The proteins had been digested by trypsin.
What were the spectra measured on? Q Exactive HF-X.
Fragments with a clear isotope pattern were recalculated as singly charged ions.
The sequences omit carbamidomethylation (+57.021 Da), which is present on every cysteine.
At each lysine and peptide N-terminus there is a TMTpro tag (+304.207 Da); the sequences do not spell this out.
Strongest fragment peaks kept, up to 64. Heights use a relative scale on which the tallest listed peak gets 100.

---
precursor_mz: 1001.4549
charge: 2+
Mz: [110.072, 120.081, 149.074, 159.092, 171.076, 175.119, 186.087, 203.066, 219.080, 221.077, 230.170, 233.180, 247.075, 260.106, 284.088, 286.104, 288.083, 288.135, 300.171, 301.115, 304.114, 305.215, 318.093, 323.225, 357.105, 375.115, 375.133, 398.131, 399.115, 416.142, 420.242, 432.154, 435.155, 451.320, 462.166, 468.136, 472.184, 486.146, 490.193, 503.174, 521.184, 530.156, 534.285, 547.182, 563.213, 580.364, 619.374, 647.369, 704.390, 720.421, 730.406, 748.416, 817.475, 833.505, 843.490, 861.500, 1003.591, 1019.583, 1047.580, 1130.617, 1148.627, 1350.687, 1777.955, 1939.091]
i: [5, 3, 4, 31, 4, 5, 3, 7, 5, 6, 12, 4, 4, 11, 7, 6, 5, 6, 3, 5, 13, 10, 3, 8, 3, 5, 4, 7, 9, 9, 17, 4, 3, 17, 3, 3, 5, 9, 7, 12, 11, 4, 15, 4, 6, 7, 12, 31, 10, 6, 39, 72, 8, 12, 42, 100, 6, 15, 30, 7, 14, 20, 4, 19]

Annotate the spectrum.
159.092: Imm-W
186.087: int QG
203.066: y2-H2O
219.080: int DM-CO
221.077: y2
247.075: int DM
260.106: int MQ
286.104: int TSD-H2O
288.083: int GDD
288.135: int WT
300.171: int LW
301.115: int QGD
304.114: int TSD
305.215: intact tag
318.093: y3-H2O
375.115: y4-H2O
375.133: int DMQ
416.142: int QGDD
420.242: b1
432.154: int DMQG
435.155: int TSDM
462.166: int SDMQ
490.193: int WTSD
503.174: y5-H2O
521.184: y5
534.285: b2
619.374: a3
647.369: b3
720.421: a4
730.406: b4-H2O
748.416: b4
833.505: a5
843.490: b5-H2O
861.500: b5
1019.583: a6
1047.580: b6
1130.617: b7-H2O
1148.627: b7
1350.687: b9

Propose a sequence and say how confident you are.
DNLTLWTSDMQGDDS (prob. 0.99)

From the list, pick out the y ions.
y2 and y5.

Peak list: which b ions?
b1, b2, b3, b4, b5, b6, b7 and b9.